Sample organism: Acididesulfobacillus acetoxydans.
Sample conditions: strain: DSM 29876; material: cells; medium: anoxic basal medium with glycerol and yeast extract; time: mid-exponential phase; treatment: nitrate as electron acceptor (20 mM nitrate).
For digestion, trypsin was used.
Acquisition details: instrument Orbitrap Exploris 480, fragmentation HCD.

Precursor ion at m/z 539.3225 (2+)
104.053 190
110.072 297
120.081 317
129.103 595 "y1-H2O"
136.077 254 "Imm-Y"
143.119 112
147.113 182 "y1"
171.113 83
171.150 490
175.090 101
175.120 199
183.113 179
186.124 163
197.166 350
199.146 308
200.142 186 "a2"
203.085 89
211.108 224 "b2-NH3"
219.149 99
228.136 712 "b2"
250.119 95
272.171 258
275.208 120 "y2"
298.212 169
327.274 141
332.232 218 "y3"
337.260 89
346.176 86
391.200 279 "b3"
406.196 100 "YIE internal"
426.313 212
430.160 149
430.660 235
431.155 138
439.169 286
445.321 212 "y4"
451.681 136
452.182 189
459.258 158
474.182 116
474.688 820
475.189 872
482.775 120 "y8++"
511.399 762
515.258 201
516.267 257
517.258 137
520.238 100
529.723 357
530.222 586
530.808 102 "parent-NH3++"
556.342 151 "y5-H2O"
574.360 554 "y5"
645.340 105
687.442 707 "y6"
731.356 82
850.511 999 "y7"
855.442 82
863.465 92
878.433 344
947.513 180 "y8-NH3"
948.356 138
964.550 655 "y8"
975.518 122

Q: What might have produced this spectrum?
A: LNYIEIGKK (confident)

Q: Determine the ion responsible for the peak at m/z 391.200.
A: That peak, m/z 391.200, is b3: the first 3 residues (LNY), charge 1+.